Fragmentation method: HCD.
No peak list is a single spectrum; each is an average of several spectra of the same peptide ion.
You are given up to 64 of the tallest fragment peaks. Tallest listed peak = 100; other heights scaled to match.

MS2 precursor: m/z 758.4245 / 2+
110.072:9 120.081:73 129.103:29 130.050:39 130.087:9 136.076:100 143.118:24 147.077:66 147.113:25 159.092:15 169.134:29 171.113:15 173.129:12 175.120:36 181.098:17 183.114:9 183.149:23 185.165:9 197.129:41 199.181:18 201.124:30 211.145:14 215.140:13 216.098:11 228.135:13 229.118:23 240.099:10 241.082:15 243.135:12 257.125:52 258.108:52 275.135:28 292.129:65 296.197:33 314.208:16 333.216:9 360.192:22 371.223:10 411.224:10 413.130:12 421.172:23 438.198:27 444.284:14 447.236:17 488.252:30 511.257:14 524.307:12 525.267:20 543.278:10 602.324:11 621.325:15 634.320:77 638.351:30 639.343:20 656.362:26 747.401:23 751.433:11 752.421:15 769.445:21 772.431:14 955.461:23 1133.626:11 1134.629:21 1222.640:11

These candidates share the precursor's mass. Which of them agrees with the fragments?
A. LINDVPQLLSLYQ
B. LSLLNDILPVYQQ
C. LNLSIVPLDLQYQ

B - LSLLNDILPVYQQ.

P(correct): 0.99
Marked peaks:
y1: 147.077
y2: 275.135
y3: 438.198
y5: 634.320
y6: 747.401
b2: 201.124
b3: 314.208
b6: 656.362
b7: 769.445
y1-NH3: 130.050
y2-H2O: 257.125
y2-NH3: 258.108
y3-NH3: 421.172
b2-H2O: 183.114
b3-H2O: 296.197
b5-NH3: 524.307
b6-H2O: 638.351
b7-H2O: 751.433
b7-NH3: 752.421
a2: 173.129
internal-PV-CO: 169.134
internal-LP-CO: 183.149
internal-PV: 197.129
internal-LP: 211.145
internal-LN: 228.135
internal-DI: 229.118
internal-YQ: 292.129
internal-PVY: 360.192
internal-PVYQ: 488.252
imm Y: 136.076
b6-H2O 13C: 639.343